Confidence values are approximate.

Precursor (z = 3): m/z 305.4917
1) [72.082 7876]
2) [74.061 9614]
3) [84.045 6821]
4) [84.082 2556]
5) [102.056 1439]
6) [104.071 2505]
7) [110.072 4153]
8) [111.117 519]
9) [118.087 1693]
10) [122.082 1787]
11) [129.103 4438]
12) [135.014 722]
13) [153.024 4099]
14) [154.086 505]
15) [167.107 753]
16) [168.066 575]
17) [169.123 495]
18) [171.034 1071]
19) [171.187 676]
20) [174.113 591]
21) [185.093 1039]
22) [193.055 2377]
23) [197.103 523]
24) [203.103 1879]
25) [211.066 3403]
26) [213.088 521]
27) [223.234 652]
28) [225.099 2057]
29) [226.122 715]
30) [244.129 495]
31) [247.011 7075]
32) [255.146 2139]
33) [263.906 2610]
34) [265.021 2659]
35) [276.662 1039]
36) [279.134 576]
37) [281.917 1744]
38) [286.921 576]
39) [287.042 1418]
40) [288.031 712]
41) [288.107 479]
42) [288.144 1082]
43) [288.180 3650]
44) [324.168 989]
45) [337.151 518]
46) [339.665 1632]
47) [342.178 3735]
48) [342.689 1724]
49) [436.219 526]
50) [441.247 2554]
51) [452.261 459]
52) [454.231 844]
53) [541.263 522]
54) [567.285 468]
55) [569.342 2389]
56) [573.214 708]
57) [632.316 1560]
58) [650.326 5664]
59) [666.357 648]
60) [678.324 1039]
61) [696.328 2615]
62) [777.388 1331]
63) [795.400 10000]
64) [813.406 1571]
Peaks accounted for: y1 118.087, y2 255.146, y3 342.178, y4 441.247, y5 569.342, y6 2+ 342.689, y7 813.406, y3-H2O 324.168, y5-NH3 2+ 276.662, y6-H2O 666.357, y7-H2O 795.400, b2-H2O 213.088, a1 74.061, a2 203.103, internal KVSH 452.261, immonium V 72.082, immonium E-H2O 84.045, immonium K-NH3 84.082, immonium E 102.056, immonium H 110.072
Peptide: TEDKVSHV (near certain)
PTMs: none
Theoretical neutral mass: 913.4505 Da
Explained intensity: 48%
Bond coverage: 7 of 7
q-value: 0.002
Precursor neutral mass: 913.453 Da
Order taken from the database: none

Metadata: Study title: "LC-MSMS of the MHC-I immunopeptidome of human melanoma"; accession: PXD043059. Organism: Homo sapiens. Experimental condition: extract: MHC class I immunoprecipitated peptides. Peptides analyzed as is, no protease digest. The peptides were measured on orbitrap.